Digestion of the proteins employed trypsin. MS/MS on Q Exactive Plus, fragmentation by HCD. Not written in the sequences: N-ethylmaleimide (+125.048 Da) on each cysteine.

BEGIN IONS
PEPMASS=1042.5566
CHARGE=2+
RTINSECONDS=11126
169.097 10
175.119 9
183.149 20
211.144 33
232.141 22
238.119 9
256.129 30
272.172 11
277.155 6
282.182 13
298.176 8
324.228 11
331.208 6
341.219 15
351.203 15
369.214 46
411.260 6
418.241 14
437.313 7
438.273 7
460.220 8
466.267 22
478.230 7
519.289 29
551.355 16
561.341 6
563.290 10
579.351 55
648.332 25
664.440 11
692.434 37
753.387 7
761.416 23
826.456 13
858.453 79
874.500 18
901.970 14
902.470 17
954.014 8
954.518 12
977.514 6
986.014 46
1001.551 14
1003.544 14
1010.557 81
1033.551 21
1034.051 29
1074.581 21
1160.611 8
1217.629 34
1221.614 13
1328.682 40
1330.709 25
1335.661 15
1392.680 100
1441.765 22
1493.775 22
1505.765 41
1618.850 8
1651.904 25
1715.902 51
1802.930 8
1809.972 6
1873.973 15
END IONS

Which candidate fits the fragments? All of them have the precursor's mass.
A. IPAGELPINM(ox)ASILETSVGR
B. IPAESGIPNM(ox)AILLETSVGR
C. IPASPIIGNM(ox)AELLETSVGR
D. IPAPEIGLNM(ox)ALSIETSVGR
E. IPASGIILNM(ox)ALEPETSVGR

C - IPASPIIGNM(ox)AELLETSVGR.

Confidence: almost certain, 99%
Peaks accounted for:
169.10,internal PA
175.12,y1
183.15,a2
211.14,b2
232.14,y2
238.12,internal PAS-H2O
256.13,internal PAS
282.18,b3
298.18,internal SPI
324.23,internal PII
331.21,y3
341.22,a4
351.20,b4-H2O
369.21,b4
411.26,internal SPII
418.24,y4
438.27,a5
466.27,b5
519.29,y5
551.36,a6
561.34,b6-H2O
579.35,b6
648.33,y6
664.44,a7
692.43,b7
753.39,y14^2
761.42,y7
826.46,y16-CH4SO^2
858.45,y16^2
874.50,y8
901.97,y17^2
902.47,y17^2 isotope
954.01,y19-CH4SO^2
954.52,y19-CH4SO^2 isotope
986.01,y19^2
1003.54,y9
1010.56,precursor-CH4SO^2
1033.55,precursor-H2O^2
1034.05,precursor-NH3^2
1074.58,y10
1221.61,y11
1328.68,y13-CH4SO
1335.66,y12
1392.68,y13
1441.77,y14-CH4SO
1505.77,y14
1618.85,y15
1651.90,y16-CH4SO
1715.90,y16
1802.93,y17
1809.97,y18-CH4SO
1873.97,y18
Likely co-fragmented peptide: IYNSLYIGGQDALIAGYPR, charge 2, m/z 1042.55; its peaks: y2 272.17, b2 277.16, b4 478.23, y5 563.29, y11 1160.61, y12 1217.63, y13 1330.71, y14 1493.78